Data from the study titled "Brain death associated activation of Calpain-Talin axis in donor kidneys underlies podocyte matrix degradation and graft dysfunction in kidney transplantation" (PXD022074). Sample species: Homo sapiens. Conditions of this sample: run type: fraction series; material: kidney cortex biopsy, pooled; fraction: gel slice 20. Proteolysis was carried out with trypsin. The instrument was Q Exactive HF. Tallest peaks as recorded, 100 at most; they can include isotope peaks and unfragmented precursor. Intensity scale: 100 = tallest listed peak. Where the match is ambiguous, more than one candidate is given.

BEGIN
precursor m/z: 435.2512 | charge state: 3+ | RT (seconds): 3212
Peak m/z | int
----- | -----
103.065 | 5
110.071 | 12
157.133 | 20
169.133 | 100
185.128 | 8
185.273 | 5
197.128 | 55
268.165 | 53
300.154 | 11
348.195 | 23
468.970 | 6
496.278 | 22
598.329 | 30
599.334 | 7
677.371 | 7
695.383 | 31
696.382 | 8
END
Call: (+26)-AVAIDLPGLGHSK
Reliability: 40%
Ion assignments: 169.133: a_2 | 197.128: b_2 | 268.165: b_3 | 695.383: y_7 | 598.329: y_6 | 348.195: y_7(2+) | 496.278: b_5 | 157.133: AI-CO internal | 110.071: imm H | 300.154: AID internal | 185.128: AI internal | 696.382: y_7 M+1 | 599.334: y_6 M+1 | 677.371: y_7-H2O